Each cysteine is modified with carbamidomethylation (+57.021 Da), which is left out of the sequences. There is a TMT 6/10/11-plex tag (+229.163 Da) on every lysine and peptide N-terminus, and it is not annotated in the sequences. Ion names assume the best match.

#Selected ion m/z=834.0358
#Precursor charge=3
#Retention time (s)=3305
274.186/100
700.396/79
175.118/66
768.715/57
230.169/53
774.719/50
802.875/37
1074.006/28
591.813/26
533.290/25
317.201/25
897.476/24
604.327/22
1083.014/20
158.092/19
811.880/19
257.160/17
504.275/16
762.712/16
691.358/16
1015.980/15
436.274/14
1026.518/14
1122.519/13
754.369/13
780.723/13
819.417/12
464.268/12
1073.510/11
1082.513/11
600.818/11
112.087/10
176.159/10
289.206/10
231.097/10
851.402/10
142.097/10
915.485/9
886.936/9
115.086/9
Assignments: 175.118: y1 | 274.186: y2 | 504.275: y4 | 700.396: y6 | 317.201: b1 | 464.268: b2 | 158.092: y1-NH3 | 257.160: y2-NH3 | 897.476: y9-H3PO4 | 1026.518: y10-H3PO4 | 591.813: y11-H3PO4 2+ | 533.290: b3-H3PO4 | 604.327: b4-H3PO4 | 691.358: b5-H3PO4 | 819.417: b6-H3PO4 | 1122.519: b9-H3PO4 | 289.206: a1 | 436.274: a2 | 231.097: internal TE | 112.087: immonium R-NH3 | 230.169: intact tag
Potential peptides:
  SFS(+79.97)ASQSTDREGAS(+79.97)PVTEVR, 55%
  SFSAS(+79.97)QSTDREGAS(+79.97)PVTEVR, 25%
  SFSASQS(+79.97)TDREGAS(+79.97)PVTEVR, 5%
The fragments leave the site open.
Species: Homo sapiens
Observed mass: 2499.086 Da

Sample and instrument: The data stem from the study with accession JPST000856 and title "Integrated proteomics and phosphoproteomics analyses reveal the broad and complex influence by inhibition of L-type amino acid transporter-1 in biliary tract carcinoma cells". This one is from Homo sapiens. Conditions of this sample: strain: KKU-213; material: biliary tract cancer cells; extract: IMAC phosphopeptide enrichment. The proteins underwent trypsin digestion. The instrument used was Q Exactive.